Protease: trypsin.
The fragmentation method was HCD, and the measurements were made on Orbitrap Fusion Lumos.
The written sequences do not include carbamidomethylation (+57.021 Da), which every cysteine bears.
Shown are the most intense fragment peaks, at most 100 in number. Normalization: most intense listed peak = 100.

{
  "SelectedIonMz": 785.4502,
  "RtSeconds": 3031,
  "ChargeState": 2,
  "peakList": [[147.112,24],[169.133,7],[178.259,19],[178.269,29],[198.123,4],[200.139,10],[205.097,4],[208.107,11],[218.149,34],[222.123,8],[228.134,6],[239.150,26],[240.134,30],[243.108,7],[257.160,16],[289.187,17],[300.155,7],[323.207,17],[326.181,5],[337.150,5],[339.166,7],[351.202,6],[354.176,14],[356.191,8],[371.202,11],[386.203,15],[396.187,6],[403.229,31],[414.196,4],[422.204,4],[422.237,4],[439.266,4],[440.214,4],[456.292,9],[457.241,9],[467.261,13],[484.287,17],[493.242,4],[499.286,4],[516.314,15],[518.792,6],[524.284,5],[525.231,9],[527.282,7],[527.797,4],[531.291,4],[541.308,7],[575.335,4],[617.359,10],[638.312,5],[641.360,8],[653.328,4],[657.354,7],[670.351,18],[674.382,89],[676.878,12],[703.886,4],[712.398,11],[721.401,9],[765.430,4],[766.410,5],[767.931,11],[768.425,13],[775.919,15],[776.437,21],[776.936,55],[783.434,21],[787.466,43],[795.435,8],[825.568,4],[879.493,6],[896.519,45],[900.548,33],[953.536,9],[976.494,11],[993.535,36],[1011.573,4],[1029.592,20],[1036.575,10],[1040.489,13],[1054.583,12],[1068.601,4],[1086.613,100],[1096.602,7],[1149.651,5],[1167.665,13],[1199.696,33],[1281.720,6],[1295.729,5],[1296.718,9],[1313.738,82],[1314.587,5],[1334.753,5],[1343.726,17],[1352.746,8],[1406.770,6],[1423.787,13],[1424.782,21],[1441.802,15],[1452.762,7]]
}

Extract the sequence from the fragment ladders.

Precursor m/z = 785.4502, charge = 2+, neutral mass = 1568.886 Da.

y series, C-terminal end first, starting from the mass of water plus a proton (19.018):
y1 147.112: +128.094 = K
y2 218.149: +71.037 = A
y3 289.187: +71.038 = A
y4 403.229: +114.042 = N
y5 516.314: +113.085 = L/I
y6 617.359: +101.045 = T
y7 674.382: +57.023 = G
y8 787.466: +113.084 = L/I
y9 900.548: +113.082 = L/I
y10 1029.592: +129.044 = E
y11 1086.613: +57.021 = G
y12 1199.696: +113.083 = L/I
y13 1313.738: +114.042 = N
y14 1441.802: +128.064 = Q
Difference between MH+ and the last y ion: 128.09 = K

b series (read from the N-terminus; start 1.007, a proton):
b2 257.160: +256.153 = a gap consistent with K + Q
b3 371.202: +114.042 = N
b4 484.287: +113.085 = L/I
b5 541.308: +57.021 = G
b6 670.351: +129.043 = E
b7 783.434: +113.083 = L/I
b8 896.519: +113.085 = L/I
b9 953.536: +57.017 = G
b10 1054.583: +101.047 = T
b11 1167.665: +113.082 = L/I
b12 1281.720: +114.055 = N
b13 1352.746: +71.026 = A
b14 1423.787: +71.041 = A
The whole peptide (MH+ - H2O) lies 128.10 above the last b ion, matching K

Sequence matched: KQNLGELIGTLNAAK (theoretical mass 1568.889 Da). These steps cannot tell L from I.

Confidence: 99%
Fragment annotation: 147.112 = y1; 218.149 = y2; 289.187 = y3; 403.229 = y4; 516.314 = y5; 617.359 = y6; 674.382 = y7; 787.466 = y8; 900.548 = y9; 1029.592 = y10; 1086.613 = y11; 1199.696 = y12; 1313.738 = y13; 1441.802 = y14; 721.401 = y14++; 257.160 = b2; 371.202 = b3; 484.287 = b4; 541.308 = b5; 670.351 = b6; 783.434 = b7; 896.519 = b8; 953.536 = b9; 1054.583 = b10; 527.797 = b10++; 1167.665 = b11; 1281.720 = b12; 641.360 = b12++; 1352.746 = b13; 676.878 = b13++; 1423.787 = b14; 712.398 = b14++; 200.139 = y2-H2O; 386.203 = y4-NH3; 499.286 = y5-NH3; 657.354 = y7-NH3; 1011.573 = y10-H2O; 1068.601 = y11-H2O; 1295.729 = y13-H2O; 1296.718 = y13-NH3; 1424.782 = y14-NH3; 239.150 = b2-H2O; 240.134 = b2-NH3; 354.176 = b3-NH3; 467.261 = b4-NH3; 524.284 = b5-NH3; 653.328 = b6-NH3; 765.430 = b7-H2O; 766.410 = b7-NH3; 879.493 = b8-NH3; 1036.575 = b10-H2O; 518.792 = b10-H2O++; 1149.651 = b11-H2O; 575.335 = b11-H2O++; 1406.770 = b14-NH3; 703.886 = b14-NH3++; 456.292 = a4; 776.437 = p-H2O++; 776.936 = p-NH3++; 228.134 = int NL; 243.108 = int QN; 300.155 = int LGE; 356.191 = int QNL; 414.196 = int NLGE